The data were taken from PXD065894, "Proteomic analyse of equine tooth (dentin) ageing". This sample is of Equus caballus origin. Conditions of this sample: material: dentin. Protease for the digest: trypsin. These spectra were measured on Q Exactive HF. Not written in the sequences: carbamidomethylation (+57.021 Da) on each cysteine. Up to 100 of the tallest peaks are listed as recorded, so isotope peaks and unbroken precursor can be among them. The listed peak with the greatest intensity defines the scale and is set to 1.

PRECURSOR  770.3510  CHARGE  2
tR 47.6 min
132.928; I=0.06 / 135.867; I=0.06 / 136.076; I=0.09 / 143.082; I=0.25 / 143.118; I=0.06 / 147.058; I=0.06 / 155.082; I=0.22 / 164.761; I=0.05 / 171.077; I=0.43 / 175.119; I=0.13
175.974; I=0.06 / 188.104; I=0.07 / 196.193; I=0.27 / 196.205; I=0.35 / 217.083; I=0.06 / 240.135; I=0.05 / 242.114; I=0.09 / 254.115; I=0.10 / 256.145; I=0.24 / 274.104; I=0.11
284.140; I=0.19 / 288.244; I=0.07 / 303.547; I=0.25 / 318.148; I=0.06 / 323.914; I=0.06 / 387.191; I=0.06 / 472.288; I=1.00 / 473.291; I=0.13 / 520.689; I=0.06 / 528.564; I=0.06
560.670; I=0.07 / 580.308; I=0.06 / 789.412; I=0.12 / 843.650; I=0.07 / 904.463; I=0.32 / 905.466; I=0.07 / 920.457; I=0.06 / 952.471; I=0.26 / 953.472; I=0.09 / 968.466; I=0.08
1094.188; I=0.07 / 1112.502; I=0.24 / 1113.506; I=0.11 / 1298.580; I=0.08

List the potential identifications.
SGPWCYTTDPTVR - high

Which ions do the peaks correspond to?
imm(Y): 136.076
y1: 175.119
b3: 242.114
y4: 472.288
y4 isotope: 473.291
y7: 789.412
y8: 952.471
y8 isotope: 953.472
y9: 1112.502
y9 isotope: 1113.506
y10: 1298.580

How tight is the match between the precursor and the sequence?
The theoretical m/z is 770.3485, which gives an error of +3.3 ppm.

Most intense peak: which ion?
m/z 472.288: y4, the last 4 residues (PTVR), charge 1+.

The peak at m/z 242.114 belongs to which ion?
m/z 242.114 represents b3, namely the first 3 residues (SGP), charge 1+.